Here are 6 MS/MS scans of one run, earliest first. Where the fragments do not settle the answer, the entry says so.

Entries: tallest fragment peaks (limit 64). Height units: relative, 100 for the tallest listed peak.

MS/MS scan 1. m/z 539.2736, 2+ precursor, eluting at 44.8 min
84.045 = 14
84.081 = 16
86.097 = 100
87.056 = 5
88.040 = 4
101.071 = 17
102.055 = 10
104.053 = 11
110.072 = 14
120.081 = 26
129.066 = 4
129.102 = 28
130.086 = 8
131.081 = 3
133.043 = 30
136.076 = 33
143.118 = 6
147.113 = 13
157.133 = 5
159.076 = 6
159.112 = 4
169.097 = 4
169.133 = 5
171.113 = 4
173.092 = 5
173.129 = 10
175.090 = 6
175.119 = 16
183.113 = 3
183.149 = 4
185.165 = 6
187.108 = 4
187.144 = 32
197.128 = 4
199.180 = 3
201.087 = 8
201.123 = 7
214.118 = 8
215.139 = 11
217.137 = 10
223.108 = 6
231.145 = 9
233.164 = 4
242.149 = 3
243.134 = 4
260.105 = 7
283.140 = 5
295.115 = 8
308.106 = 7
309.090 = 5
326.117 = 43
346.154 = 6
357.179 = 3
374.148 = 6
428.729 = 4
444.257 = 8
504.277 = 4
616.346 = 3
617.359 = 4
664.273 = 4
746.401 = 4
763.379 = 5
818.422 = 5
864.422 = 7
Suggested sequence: MAQEIESLR selected as M+1 [45%]
Observed mass: 1076.533 Da (M+1 peak)
Annotation:
* 175.119 = y(1)
* 504.277 = y(4)
* 617.359 = y(5)
* 746.401 = y(6)
* 428.729 = y(7)-H2O^2+
* 175.090 = a(2)
* 84.045 = imm E-H2O
* 86.097 = imm L/I
* 101.071 = imm Q
* 102.055 = imm E
* 104.053 = imm M

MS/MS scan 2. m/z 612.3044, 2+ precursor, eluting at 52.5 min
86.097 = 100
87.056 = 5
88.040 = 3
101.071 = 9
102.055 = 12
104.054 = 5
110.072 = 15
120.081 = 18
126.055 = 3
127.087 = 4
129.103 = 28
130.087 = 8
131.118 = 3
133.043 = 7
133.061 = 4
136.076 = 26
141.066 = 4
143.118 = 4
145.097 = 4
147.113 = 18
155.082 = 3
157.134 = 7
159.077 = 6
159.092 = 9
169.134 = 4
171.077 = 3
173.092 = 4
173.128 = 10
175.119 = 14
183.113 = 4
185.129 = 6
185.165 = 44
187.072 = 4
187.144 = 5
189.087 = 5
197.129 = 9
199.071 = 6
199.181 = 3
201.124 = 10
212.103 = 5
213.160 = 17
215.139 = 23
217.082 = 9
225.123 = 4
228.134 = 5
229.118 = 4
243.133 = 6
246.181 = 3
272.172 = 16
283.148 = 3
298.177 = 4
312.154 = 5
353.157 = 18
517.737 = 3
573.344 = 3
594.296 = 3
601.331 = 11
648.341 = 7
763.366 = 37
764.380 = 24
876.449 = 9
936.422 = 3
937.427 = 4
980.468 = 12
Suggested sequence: ELSEYSIEPR selected as M+1 [55%]
Observed mass: 1222.594 Da (M+1 peak)
Annotation:
* 175.119 = y(1)
* 272.172 = y(2)
* 601.331 = y(5)
* 980.468 = y(8)
* 243.133 = b(2)
* 225.123 = b(2)-H2O
* 312.154 = b(3)-H2O
* 102.055 = a(1)
* 215.139 = a(2)
* 86.097 = imm L/I
* 136.076 = imm Y

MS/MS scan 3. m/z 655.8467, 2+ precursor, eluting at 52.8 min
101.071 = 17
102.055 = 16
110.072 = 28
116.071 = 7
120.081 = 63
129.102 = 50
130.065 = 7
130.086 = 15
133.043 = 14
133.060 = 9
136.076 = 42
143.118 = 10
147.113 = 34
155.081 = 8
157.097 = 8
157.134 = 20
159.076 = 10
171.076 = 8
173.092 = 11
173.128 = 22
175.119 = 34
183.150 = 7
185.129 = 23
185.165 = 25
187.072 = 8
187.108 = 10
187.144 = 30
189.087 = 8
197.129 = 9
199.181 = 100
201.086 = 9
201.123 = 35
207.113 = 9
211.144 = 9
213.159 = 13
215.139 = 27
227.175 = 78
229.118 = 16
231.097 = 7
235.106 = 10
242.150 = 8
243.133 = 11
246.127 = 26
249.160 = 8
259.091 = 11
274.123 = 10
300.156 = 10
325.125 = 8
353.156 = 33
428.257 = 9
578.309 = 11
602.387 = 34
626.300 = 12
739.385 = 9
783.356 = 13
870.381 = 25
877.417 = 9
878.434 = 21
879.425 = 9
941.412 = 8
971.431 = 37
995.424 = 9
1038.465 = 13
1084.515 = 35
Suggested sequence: LIITSTADE[Carbamidomethyl]YK [35%]; alternatively LIITSTAD[Carbamidomethyl]EYK [30%]; alternatively LLITSTADE[Carbamidomethyl]YK [5%]
Observed mass: 1309.679 Da
Annotation (first sequence):
* 147.113 = y(1)
* 783.356 = y(6)
* 870.381 = y(7)
* 971.431 = y(8)
* 1084.515 = y(9)
* 227.175 = b(2)
* 129.102 = y(1)-H2O
* 130.086 = y(1)-NH3
* 199.181 = a(2)
* 136.076 = imm Y

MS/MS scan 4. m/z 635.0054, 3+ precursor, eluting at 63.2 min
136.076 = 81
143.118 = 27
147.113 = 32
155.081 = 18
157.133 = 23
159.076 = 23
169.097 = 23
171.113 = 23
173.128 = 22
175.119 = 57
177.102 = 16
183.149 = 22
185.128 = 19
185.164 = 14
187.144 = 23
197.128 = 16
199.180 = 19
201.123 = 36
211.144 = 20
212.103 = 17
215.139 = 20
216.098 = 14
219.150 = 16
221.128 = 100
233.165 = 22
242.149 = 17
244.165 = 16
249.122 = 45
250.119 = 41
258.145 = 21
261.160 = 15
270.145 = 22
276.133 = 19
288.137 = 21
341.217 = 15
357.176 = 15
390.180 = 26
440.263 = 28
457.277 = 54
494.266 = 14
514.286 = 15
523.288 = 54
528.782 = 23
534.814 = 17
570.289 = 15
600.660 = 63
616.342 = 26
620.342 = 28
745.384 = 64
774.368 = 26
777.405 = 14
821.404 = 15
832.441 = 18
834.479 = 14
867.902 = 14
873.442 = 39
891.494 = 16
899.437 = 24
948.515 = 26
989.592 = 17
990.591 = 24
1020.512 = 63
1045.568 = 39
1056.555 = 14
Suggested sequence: ASQSTLPATPGGTLYPGGVK selected as M+1 [90%]
Taxon: Giardia intestinalis; Observed mass: 1901.994 Da (M+1 peak)
Annotation:
* 147.113 = y(1)
* 457.277 = y(5)
* 620.342 = y(6)
* 834.479 = y(8)
* 891.494 = y(9)
* 948.515 = y(10)
* 1045.568 = y(11)
* 523.288 = y(11)^2+
* 159.076 = b(2)
* 514.286 = y(11)-H2O^2+
* 570.289 = b(6)-H2O
* 212.103 = internal PGG
* 216.098 = internal GGT
* 270.145 = internal PAT
* 136.076 = imm Y

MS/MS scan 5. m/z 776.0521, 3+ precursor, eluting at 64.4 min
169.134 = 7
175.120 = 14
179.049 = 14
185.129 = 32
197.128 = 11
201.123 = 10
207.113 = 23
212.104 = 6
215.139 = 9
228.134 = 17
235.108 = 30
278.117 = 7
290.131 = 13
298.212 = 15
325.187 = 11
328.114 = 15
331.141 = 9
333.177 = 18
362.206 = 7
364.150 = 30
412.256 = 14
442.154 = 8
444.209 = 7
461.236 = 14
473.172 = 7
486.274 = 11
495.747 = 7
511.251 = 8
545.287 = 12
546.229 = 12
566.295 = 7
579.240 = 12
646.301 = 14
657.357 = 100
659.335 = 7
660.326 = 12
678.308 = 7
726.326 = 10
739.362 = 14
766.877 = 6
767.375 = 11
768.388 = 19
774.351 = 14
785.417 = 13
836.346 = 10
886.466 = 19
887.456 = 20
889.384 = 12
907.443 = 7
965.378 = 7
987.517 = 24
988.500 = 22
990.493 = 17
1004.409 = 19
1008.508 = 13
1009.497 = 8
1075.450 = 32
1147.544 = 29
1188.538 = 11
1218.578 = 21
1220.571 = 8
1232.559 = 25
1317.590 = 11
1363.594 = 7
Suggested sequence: ALINPDDPATVAC[Carbamidomethyl]TTQPVQGEK selected as M+1 [99%]
Taxon: Giardia intestinalis; Observed mass: 2325.134 Da (M+1 peak)
Annotation:
* 333.177 = y(3)
* 461.236 = y(4)
* 657.357 = y(6)
* 785.417 = y(7)
* 886.466 = y(8)
* 987.517 = y(9)
* 1147.544 = y(10)
* 1218.578 = y(11)
* 185.129 = b(2)
* 298.212 = b(3)
* 412.256 = b(4)
* 739.362 = b(7)
* 1008.508 = b(10)
* 444.209 = y(4)-NH3
* 768.388 = y(7)-NH3
* 990.493 = b(10)-H2O
* 325.187 = internal INP
* 328.114 = internal PDD
* 331.141 = internal VAC[Carbamidomethyl]
* 442.154 = internal NPDD
* 511.251 = internal PVQGE

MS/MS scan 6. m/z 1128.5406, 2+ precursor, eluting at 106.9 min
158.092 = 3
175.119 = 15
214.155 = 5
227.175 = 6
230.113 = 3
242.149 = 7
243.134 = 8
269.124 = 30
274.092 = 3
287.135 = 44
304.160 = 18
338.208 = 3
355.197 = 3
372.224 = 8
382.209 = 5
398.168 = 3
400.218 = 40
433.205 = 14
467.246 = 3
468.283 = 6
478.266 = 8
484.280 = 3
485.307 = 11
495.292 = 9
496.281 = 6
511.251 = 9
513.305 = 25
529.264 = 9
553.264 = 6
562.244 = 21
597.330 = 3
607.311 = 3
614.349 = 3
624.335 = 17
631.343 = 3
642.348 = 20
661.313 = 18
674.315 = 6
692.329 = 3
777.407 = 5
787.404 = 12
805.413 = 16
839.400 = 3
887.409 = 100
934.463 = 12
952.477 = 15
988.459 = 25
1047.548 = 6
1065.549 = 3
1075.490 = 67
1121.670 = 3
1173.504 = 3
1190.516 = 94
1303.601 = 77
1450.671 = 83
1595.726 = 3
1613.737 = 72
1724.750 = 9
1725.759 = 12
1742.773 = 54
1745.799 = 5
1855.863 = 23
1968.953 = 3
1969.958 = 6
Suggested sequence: GTQLLEYFIDSTPEVEEER selected as M+1 [99%]
Taxon: Giardia intestinalis; Observed mass: 2255.067 Da (M+1 peak)
Annotation:
* 175.119 = y(1)
* 304.160 = y(2)
* 433.205 = y(3)
* 562.244 = y(4)
* 661.313 = y(5)
* 887.409 = y(7)
* 988.459 = y(8)
* 1075.490 = y(9)
* 1190.516 = y(10)
* 1303.601 = y(11)
* 1450.671 = y(12)
* 1613.737 = y(13)
* 1742.773 = y(14)
* 1855.863 = y(15)
* 1968.953 = y(16)
* 287.135 = b(3)
* 400.218 = b(4)
* 513.305 = b(5)
* 642.348 = b(6)
* 805.413 = b(7)
* 952.477 = b(8)
* 1065.549 = b(9)
* 158.092 = y(1)-NH3
* 1173.504 = y(10)-NH3
* 1595.726 = y(13)-H2O
* 1724.750 = y(14)-H2O
* 1725.759 = y(14)-NH3
* 269.124 = b(3)-H2O
* 382.209 = b(4)-H2O
* 495.292 = b(5)-H2O
* 496.281 = b(5)-NH3
* 624.335 = b(6)-H2O
* 787.404 = b(7)-H2O
* 934.463 = b(8)-H2O
* 1047.548 = b(9)-H2O
* 372.224 = a(4)
* 485.307 = a(5)
* 614.349 = a(6)
* 214.155 = internal QL-CO
* 227.175 = internal LL
* 230.113 = internal TQ
* 242.149 = internal QL
* 243.134 = internal LE
* 553.264 = internal LEYF
* 1969.958 = y(16) isotope

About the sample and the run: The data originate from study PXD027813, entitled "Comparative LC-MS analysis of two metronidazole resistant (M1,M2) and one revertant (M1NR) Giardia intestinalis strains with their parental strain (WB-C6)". organism=Giardia lamblia ATCC 50803. Experimental condition: material: trophozoite cells; medium: TYI-S-33; strain: WB-C6; genotype: parental, metronidazole sensitive. Digestion: trypsin. Acquisition: HCD on Q Exactive Plus.